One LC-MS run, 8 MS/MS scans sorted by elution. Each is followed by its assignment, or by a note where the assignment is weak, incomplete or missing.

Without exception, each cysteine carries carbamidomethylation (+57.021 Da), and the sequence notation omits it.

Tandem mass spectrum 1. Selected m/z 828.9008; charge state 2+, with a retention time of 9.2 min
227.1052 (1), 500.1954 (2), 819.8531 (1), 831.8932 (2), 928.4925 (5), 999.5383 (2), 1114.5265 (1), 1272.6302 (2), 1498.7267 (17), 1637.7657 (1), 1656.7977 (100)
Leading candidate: SAPESADAPVNRPSMK
Match probability: 90%
Marked peaks: {"prec+": 1656.80, "y14+": 1498.73, "y8+": 928.49, "y12+": 1272.63, "y9+": 999.54}

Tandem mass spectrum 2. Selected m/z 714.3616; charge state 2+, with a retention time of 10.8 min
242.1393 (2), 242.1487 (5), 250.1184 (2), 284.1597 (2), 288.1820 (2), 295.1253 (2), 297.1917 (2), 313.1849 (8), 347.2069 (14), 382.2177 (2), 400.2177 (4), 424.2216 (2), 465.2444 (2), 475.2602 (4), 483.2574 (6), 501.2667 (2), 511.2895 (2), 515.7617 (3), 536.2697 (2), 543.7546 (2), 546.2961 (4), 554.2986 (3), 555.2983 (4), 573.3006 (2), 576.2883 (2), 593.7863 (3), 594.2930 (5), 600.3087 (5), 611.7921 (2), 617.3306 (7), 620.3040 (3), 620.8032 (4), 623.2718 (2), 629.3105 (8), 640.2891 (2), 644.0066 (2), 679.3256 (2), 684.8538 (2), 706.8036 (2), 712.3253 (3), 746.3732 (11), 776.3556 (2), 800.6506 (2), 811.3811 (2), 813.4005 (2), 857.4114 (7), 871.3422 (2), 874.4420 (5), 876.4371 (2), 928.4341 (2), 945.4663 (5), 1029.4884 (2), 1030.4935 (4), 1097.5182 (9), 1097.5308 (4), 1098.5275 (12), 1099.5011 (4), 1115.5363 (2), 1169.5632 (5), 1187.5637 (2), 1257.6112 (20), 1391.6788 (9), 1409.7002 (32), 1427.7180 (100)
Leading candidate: GIAAST[-18.0106]AQEAAQTAR
Match probability: 70%
Other contenders: GIAAS[-18.0106]TAQEAAQTAR (20%)
The doubt is over which residue is modified.
Marked peaks (best match): {"prec+": 1427.72, "y13+": 1257.61, "y3+": 347.21, "y11-NH3+": 1098.53, "y7+": 746.37, "y13++": 629.31, "b4+": 313.18, "y8-NH3+": 857.41, "y6+": 617.33, "b6+": 483.26, "y8+": 874.44, "y12-NH3+": 1169.56, "y6-NH3+": 600.31, "b3+": 242.15, "y9+": 945.47, "y11-H2O+": 1097.53, "b5+": 400.22, "y4+": 475.26, "y5+": 546.30, "y13-NH3++": 620.80, "b7+": 554.30, "y13-H2O++": 620.30, "y12++": 593.79, "y9-NH3+": 928.43, "b9+": 811.38, "y11+": 1115.54, "b6-H2O+": 465.24}

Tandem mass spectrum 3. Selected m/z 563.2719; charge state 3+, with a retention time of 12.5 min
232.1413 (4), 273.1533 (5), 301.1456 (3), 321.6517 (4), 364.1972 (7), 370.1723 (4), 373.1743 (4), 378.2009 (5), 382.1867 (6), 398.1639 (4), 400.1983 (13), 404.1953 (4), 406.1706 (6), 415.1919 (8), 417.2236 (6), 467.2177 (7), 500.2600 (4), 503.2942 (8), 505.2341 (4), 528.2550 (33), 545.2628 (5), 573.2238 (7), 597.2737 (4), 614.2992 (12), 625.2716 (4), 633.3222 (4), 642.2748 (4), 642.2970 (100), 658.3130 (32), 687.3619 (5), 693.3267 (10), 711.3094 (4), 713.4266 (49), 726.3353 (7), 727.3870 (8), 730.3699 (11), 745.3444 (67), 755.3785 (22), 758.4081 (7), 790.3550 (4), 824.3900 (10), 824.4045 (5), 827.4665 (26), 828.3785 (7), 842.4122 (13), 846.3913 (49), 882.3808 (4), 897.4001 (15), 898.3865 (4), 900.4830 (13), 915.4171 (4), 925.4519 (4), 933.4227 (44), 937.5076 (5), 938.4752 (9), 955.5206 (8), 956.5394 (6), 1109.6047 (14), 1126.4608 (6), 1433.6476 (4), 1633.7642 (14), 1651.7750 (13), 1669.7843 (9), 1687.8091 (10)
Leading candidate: HVYQNISTSLT[-18.0106]DDGR
Match probability: 40%
Other contenders: HVYQNISTSLTDD[-18.0106]GR (25%); HVYQNISTSLTD[-18.0106]DGR (20%); another sequence or form (15%)
The doubt is over which residue is modified.
Marked peaks (best match): {"b5+": 642.30, "y7+": 745.34, "y8+": 846.39, "y9+": 933.42, "b4+": 528.26, "y6+": 658.31, "b6+": 755.38, "b3+": 400.20, "b7+": 842.41, "a5+": 614.30, "a6+": 727.39, "y13++": 726.34, "y8-H2O+": 828.38, "y9++": 467.22, "int. YQN": 406.17, "b3-H2O+": 382.19, "b7-H2O+": 824.40, "b8-H2O+": 925.45, "a4+": 500.26, "y7++": 373.17, "y2+": 232.14, "y9-H2O+": 915.42, "b5-NH3+": 625.27, "y13-H2O+": 1433.65, "b5++": 321.65}

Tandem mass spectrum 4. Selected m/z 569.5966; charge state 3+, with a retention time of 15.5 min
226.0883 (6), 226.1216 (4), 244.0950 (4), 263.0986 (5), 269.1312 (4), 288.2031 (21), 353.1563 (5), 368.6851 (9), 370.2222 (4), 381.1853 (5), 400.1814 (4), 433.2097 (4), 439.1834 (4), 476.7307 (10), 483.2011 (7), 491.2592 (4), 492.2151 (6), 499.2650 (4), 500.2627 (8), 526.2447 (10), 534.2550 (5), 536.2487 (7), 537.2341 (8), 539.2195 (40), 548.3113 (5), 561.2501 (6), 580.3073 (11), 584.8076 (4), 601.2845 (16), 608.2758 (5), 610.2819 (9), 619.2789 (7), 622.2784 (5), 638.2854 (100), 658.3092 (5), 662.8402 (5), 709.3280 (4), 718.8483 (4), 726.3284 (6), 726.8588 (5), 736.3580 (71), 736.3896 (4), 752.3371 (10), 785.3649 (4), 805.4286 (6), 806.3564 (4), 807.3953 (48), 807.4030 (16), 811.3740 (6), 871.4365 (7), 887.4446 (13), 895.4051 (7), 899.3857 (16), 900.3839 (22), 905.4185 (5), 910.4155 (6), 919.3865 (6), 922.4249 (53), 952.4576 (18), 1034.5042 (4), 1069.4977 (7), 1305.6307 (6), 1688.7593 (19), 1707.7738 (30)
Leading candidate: THNEGVFDAYT[-18.0106]SDIR
Match probability: 40%
Other contenders: THNEGVFDAYTS[-18.0106]DIR (30%); THNEGVFDAYTSD[-18.0106]IR (20%)
The doubt is over which residue is modified.
Marked peaks (best match): {"b6+": 638.29, "y6+": 736.36, "y8+": 922.42, "b5+": 539.22, "b8+": 900.38, "y2+": 288.20, "y7+": 807.40, "y9-H2O++": 526.24, "y6++": 368.69, "y9+": 1069.50, "y13-NH3++": 726.33, "b3+": 353.16, "int. NE": 244.10, "b7+": 785.36, "int. NEGV": 400.18, "int. EGVF": 433.21}

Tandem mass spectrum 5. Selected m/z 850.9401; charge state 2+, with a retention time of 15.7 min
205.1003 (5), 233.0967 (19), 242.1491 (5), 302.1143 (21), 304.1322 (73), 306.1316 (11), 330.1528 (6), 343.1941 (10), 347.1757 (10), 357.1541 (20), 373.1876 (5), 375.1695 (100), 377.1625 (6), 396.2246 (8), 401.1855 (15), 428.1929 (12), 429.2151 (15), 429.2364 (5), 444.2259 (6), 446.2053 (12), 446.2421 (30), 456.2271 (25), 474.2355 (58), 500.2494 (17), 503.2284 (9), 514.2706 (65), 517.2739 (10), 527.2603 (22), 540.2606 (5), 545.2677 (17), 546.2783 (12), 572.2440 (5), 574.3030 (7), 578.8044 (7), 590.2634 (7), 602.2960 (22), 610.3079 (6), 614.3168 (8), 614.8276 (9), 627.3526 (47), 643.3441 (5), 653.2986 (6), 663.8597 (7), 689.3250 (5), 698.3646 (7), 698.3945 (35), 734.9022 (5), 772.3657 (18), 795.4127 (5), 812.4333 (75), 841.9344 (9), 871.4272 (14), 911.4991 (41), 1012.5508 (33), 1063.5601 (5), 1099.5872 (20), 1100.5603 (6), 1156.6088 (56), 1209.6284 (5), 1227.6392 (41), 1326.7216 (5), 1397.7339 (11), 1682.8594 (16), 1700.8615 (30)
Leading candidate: TMAAVAGSTVNALGT[-18.0106]AQR
Match probability: 80%
Other contenders: another sequence or form (20%)
Marked peaks: {"b4+": 375.17, "y8+": 812.43, "b3+": 304.13, "y5+": 514.27, "b5+": 474.24, "y12+": 1156.61, "y6+": 627.35, "y13+": 1227.64, "y9+": 911.50, "y7+": 698.39, "y10+": 1012.55, "a5+": 446.24, "prec+": 1700.86, "b5-H2O+": 456.23, "b6-H2O+": 527.26, "b7+": 602.30, "b4-H2O+": 357.15, "y11+": 1099.59, "b2+": 233.10, "b9-H2O+": 772.37, "b6+": 545.27, "b10-H2O+": 871.43, "y15+": 1397.73, "a4+": 347.18, "prec-H2O++": 841.93, "y13++": 614.32, "y12++": 578.80, "a7+": 574.30, "y14++": 663.86, "y8-NH3+": 795.41, "y16++": 734.90, "y14+": 1326.72, "y13-H2O+": 1209.63, "int. MAAV": 373.19, "int. AAV": 242.15, "a2+": 205.10, "b8+": 689.33}

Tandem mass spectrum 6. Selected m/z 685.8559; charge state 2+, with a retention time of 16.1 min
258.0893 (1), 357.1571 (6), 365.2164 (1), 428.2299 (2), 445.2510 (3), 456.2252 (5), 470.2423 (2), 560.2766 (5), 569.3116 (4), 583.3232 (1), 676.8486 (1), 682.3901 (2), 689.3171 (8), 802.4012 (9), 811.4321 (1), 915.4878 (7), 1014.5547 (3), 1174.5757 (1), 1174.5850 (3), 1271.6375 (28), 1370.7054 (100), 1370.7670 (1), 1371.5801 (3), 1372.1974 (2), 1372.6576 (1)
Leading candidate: VPCVILEN[+0.9840]GNVR
Match probability: 99%
Marked peaks: {"prec+": 1370.71, "y11+": 1271.64, "y7+": 802.40, "y6+": 689.32, "y8+": 915.49, "b3+": 357.16, "b4+": 456.23, "y5+": 560.28, "b5+": 569.31, "y9+": 1014.55, "y10+": 1174.59, "y4+": 445.25, "b6+": 682.39, "int. PCVI": 470.24, "a4+": 428.23, "b7+": 811.43, "int. PCVIL": 583.32, "prec-H2O++": 676.85, "int. PC": 258.09}

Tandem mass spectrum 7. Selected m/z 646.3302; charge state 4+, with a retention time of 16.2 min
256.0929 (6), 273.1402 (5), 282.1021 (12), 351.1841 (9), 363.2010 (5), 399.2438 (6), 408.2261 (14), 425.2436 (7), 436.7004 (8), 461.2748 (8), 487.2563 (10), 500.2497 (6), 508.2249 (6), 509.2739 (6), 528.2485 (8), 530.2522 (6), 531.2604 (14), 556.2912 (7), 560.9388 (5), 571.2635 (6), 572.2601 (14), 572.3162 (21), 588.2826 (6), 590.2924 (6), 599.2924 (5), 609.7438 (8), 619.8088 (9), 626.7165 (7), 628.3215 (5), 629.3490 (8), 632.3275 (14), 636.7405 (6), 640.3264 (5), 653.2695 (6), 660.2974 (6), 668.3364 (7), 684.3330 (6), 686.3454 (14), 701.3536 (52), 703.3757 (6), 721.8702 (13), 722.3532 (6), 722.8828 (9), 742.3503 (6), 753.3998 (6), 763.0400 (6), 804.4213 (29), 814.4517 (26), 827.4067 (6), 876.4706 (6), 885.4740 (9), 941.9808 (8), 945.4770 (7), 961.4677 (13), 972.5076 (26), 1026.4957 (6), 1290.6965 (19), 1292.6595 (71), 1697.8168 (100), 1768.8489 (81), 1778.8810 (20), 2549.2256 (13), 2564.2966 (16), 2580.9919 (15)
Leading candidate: KPAQFEIAGT[-18.0106]DGIYHPATAEITNR
Match probability: 25%
Other contenders: KPAQFEIAGTD[-18.0106]GIYHPATAEITNR (15%); another sequence or form (60%)
The doubt is over which residue is modified.
Marked peaks (best match): {"y16+": 1697.82, "y17+": 1768.85, "b13-H2O+": 1292.66, "b6+": 701.35, "y7+": 804.42, "b7+": 814.45, "y9+": 972.51, "b5+": 572.32, "b17+": 1778.88, "y5+": 632.33, "y6-NH3+": 686.35, "b4-NH3+": 408.23, "y13++": 721.87, "b6++": 351.18, "b8+": 885.47, "b4+": 425.24, "y17+++": 590.29, "int. GT[-18.0106]D": 256.09, "b6-NH3+": 684.33, "y6+": 703.38, "b12++": 599.29}

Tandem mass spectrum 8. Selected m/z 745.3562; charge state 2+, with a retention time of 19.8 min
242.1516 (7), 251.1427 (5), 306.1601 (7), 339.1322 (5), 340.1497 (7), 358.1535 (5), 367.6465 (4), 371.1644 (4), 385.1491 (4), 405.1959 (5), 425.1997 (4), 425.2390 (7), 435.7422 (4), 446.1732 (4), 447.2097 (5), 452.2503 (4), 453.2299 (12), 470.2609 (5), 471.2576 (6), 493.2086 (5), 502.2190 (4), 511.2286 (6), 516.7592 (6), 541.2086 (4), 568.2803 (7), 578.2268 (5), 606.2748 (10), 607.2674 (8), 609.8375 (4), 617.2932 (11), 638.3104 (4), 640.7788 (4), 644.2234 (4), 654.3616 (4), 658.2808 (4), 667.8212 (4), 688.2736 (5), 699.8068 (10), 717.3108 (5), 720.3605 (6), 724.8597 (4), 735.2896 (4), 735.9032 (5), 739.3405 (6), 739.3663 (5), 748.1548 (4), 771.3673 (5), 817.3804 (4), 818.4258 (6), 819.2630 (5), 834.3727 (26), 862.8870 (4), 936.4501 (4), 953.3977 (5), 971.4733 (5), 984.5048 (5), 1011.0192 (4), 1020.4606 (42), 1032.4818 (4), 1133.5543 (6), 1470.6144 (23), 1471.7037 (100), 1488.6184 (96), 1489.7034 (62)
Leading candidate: QEVLWDISNEEK
Match probability: 99%
Marked peaks: {"y8+": 1020.46, "y7+": 834.37, "b4-NH3+": 453.23, "y5+": 606.27, "b3-NH3+": 340.15, "y9+": 1133.55, "b6+": 771.37, "b4+": 470.26, "b8+": 971.47, "y3+": 405.20, "y4-NH3+": 502.22, "b4-H2O+": 452.25}

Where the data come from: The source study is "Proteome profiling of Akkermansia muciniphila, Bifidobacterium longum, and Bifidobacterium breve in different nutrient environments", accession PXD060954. organism=Akkermansia muciniphila ATCC BAA-835. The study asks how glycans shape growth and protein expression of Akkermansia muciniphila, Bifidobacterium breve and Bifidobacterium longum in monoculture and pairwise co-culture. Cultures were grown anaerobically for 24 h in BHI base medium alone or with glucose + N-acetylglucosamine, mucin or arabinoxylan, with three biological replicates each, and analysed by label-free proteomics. Experimental condition: strain: ATCC BAA-835; treatment: monoculture; medium: BHI base medium; material: cell pellet; time: 24 h. Enzyme: trypsin. Spectra were acquired on timsTOF Pro.